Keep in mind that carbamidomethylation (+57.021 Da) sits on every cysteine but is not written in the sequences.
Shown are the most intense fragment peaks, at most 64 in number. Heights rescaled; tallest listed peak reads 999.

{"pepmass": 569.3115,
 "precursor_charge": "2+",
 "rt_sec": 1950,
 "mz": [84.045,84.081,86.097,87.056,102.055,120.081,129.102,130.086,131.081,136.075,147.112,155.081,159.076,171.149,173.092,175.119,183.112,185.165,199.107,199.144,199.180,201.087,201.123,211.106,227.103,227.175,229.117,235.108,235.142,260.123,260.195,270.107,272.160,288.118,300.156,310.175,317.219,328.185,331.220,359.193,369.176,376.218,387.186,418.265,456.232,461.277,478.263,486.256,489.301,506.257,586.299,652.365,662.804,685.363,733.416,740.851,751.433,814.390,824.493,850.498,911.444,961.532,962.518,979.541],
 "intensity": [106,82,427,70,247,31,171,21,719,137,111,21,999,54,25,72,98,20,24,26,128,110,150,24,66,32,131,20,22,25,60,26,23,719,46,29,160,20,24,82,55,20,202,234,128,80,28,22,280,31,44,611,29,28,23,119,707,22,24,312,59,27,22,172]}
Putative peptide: SAEVVYATGLK
ID confidence: very high
PTMs: none | Elemental formula: C51H84N12O17 | Intensity explained: 86% | Protein match: RRM domain-containing protein (TGGT1_230160, A0A125YR22) | Residues: 5-15
Assigned peaks:
84.045 → Imm-E-H2O
84.081 → Imm-K-NH3
86.097 → Imm-L/I
102.055 → Imm-E
129.102 → y1-H2O
130.086 → y1-NH3
131.081 → a2
136.075 → Imm-Y
147.112 → y1
155.081 → internal-AT-H2O
159.076 → b2
171.149 → internal-VV-CO
173.092 → internal-AT
199.144 → internal-VV
201.087 → internal-AE
201.123 → internal-EV-CO
211.106 → internal-EV-H2O
229.117 → internal-EV
235.108 → internal-YA
260.123 → a3
260.195 → y2
270.107 → b3-H2O
272.160 → internal-TGL
288.118 → b3
300.156 → internal-AEV
310.175 → internal-EVV-H2O
317.219 → y3
328.185 → internal-EVV
359.193 → a4
369.176 → b4-H2O
376.218 → y7 2+
387.186 → b4
418.265 → y4
486.256 → b5
489.301 → y5
652.365 → y6
733.416 → y7-H2O
751.433 → y7
850.498 → y8
961.532 → y9-H2O
962.518 → y9-NH3
979.541 → y9

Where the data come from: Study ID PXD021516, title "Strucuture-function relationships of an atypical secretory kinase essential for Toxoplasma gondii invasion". Derived from Toxoplasma gondii GT1. Digestion protease: trypsin. MS/MS acquired on Q Exactive Plus.